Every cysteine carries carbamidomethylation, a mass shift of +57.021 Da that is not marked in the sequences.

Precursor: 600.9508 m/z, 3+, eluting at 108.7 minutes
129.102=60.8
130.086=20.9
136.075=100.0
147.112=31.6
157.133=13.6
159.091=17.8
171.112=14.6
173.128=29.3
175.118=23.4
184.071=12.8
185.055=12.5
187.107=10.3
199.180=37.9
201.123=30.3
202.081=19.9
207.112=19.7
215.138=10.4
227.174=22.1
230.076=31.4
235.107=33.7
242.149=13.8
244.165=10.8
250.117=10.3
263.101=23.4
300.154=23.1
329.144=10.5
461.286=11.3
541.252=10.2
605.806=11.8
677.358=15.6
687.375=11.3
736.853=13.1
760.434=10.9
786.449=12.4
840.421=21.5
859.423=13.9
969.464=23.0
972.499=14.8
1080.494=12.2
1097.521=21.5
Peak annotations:
  147.112 y1 +K
  461.286 y3 +WK
  677.358 y5 +SE
  840.421 y6 +Y
  969.464 y7 +E
  1097.521 y8 +Q
  605.806 y9^2+ +L
  736.853 y11^2+ +DF
  230.076 b2 +ND
  329.144 b3 +V
  129.102 y1-H2O
  130.086 y1-NH3
  1080.494 y8-NH3
  202.081 a2
  235.107 DF-CO internal
  242.149 LQ internal
  263.101 DF internal
  136.075 Imm-Y
  159.091 Imm-W
Rank 1: NDVDFLQEYSEWKK
Certainty: high
Alternatives: none
Modifications: none
Elemental formula: C82H117N19O27
Cleavages seen: 9 of 13
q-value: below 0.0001
Protein: Tripartite motif containing 16 (trim16, A0A671XPR1)
Precursor neutral mass: 1799.831 Da

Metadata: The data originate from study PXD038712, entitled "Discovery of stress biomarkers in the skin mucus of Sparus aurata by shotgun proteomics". In terms of species, the sample is from Sparus aurata. Experimental condition: material: skin mucus; treatment: hypoxia. Digestion of the proteins employed trypsin. Instrument: Q Exactive.